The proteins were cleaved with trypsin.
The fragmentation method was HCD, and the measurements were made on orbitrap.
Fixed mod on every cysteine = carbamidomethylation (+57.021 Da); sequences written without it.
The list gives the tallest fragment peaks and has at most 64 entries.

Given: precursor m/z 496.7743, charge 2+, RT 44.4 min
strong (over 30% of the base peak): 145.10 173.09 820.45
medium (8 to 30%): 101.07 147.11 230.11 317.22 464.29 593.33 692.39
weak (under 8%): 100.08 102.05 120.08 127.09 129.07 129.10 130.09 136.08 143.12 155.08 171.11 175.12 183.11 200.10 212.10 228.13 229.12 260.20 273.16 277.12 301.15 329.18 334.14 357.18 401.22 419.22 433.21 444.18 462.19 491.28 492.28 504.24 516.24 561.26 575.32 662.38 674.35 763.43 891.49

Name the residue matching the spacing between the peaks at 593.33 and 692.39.
The distance between the peaks is 99.06, which fits the residue mass of valine (V), 99.07.

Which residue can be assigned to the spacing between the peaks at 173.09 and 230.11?
The gap is 57.02, which matches glycine (G), residue mass 57.02.

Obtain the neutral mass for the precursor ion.
Evaluating 2 × (m/z − 1.00728) gives 991.534 Da.

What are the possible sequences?
TAGAVEFGIK (99%)

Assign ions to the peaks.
[(101.07, "int. AG-CO"), (102.05, "Imm-E"), (120.08, "Imm-F"), (129.07, "int. AG"), (129.10, "y1-H2O"), (130.09, "y1-NH3"), (143.12, "int. AV-CO"), (145.10, "a2"), (147.11, "y1"), (155.08, "b2-H2O"), (171.11, "int. AV"), (173.09, "b2"), (200.10, "int. AGA"), (212.10, "b3-H2O"), (228.13, "int. GAV"), (229.12, "int. VE"), (230.11, "b3"), (260.20, "y2"), (273.16, "a4"), (277.12, "int. EF"), (301.15, "b4"), (317.22, "y3"), (334.14, "int. EFG"), (357.18, "int. GAVE"), (433.21, "int. VEFG"), (464.29, "y4"), (575.32, "y5-H2O"), (593.33, "y5"), (692.39, "y6"), (763.43, "y7"), (820.45, "y8"), (891.49, "y9")]

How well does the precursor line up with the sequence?
Expected m/z 496.7742; deviation +0.2 ppm.

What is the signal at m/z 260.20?
The peak at m/z 260.20 is the ion y2, which here means the last 2 residues (IK), charge 1+.

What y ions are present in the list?
y1, y2, y3, y4, y5, y6, y7, y8 and y9.

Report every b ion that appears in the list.
b2, b3 and b4.